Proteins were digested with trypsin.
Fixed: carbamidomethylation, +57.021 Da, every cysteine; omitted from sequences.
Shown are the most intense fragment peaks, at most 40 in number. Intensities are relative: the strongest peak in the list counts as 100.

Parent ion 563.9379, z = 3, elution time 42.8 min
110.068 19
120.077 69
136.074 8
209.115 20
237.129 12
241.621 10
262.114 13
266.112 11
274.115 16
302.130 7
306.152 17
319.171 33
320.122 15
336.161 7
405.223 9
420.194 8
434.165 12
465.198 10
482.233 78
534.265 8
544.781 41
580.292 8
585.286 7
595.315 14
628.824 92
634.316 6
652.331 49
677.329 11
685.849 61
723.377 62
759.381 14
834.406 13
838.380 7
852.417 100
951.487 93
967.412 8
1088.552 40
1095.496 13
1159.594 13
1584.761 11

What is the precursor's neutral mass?
1688.792 Da, the result of (m/z minus 1.00728) times 3.

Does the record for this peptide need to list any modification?
No reportable modification.

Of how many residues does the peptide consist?
16 residues.

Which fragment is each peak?
y3 +GSR 319.171
y4 +Y 482.233
y4 2+ 241.621
y5 +L 595.315
y6 +G 652.331
y7 +A 723.377
y8 +E 852.417
y9 +V 951.487
y10 +H 1088.552
y10 2+ 544.781
y11 +A 1159.594
y11 2+ 580.292
y12 2+ +P 628.824
y13 2+ +N 685.849
y14 2+ +F 759.381
b3 +DGF 320.122
b4 +N 434.165
b8 838.380
b9 +E 967.412
b11 +AG 1095.496
y4-NH3 465.198
y6-H2O 634.316
y8-H2O 834.406
b13-H2O 2+ 677.329
internal-HV 237.129
internal-FN 262.114
internal-PAH 306.152
internal-PAHV 405.223
internal-NPAH 420.194
internal-PAHVE 534.265
imm Y 136.074

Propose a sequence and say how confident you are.
1) DGFNPAHVEAGLYGSR	99%

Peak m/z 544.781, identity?
m/z 544.781, ion y10 2+, the last 10 residues (HVEAGLYGSR), charge 2+.

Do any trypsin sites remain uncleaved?
None were missed.

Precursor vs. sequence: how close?
The mass error is +0.7 ppm, as the calculated m/z is 563.9375.